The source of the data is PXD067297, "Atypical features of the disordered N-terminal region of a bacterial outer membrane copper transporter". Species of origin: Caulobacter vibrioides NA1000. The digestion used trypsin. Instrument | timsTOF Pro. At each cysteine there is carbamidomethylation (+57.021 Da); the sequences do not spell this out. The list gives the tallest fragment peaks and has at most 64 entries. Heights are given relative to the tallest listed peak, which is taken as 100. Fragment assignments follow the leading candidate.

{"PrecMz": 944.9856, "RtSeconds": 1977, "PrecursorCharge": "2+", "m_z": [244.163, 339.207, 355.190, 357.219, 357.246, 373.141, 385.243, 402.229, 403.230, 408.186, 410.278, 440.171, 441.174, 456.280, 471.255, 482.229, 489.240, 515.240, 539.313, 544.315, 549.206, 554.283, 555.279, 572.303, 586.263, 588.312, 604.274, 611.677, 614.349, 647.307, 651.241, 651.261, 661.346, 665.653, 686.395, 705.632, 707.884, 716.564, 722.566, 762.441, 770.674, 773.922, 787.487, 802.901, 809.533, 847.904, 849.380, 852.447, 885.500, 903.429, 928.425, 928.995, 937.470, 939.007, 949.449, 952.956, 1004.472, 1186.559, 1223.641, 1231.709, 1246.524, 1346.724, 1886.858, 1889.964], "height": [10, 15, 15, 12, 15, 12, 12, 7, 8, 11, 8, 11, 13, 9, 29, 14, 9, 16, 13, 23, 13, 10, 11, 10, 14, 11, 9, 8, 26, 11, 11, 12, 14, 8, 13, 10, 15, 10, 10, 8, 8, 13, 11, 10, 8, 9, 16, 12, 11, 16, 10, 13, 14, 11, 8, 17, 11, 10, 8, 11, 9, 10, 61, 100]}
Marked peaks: 244.16 [y2], 885.50 [y8], 385.24 [b4], 456.28 [b5], 614.35 [b7], 1004.47 [b11], 539.31 [b6-H2O], 357.25 [a4]
Sequence: VSVVATGM(ox)DGASIAQIEPK - 70%
Precursor neutral mass: 1887.957 Da